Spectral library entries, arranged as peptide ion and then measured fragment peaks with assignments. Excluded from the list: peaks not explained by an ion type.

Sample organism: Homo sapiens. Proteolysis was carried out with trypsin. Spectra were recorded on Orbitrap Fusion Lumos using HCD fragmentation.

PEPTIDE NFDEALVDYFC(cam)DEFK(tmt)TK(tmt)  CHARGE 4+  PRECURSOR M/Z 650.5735
120.0802	516	Imm-F
133.0424	40	Imm-C(cam)
136.0751	444	Imm-Y
215.1023	34	int VD
230.1696	234	whole tag
234.1232	152	a2
245.0766	93	int DE
262.1179	95	b2
276.0640	34	int C(cam)D
308.1073	30	int FC(cam)
316.1137	169	int DEA
376.2754	164	y1
377.1453	50	b3
405.1067	40	int C(cam)DE
417.7943	178	y3(2+)
429.1979	35	int DEAL
463.1824	43	int FDEA
477.3234	147	y2
491.3286	309	y4(2+)
506.1872	53	b4
546.8462	71	y5-H2O(2+)
555.8494	414	y5(2+)
560.2001	43	b5-NH3
577.2249	150	b5
613.3635	578	y6(2+)
662.3155	34	a6
673.2844	46	b6-NH3
684.3715	56	y7-H2O(2+)
690.3112	130	b6
693.3784	999	y7(2+)
749.4045	30	int DEFK(tmt)
766.9128	491	y8(2+)
789.3807	54	b7
848.4461	156	y9(2+)
904.4046	50	b8
905.9572	221	y10(2+)
955.4966	72	y11(2+)
Match probability: 0.99

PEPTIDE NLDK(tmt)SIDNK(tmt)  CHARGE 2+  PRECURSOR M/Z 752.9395
200.1392	95	a2
230.1698	867	whole tag
376.2755	233	y1
473.2983	91	y2-NH3
490.3195	705	y2
581.8643	999	y6(2+)
605.3472	191	y3
639.3785	223	y7(2+)
673.4082	64	int LDK(tmt)S
718.4254	123	y4
743.9383	225	p-H2O(2+)
744.4276	494	p-NH3(2+)
787.4576	132	b5
805.4618	235	y5
872.5476	71	a6
900.5429	134	b6
1015.5631	584	b7
1129.6163	93	b8
Match probability: 0.99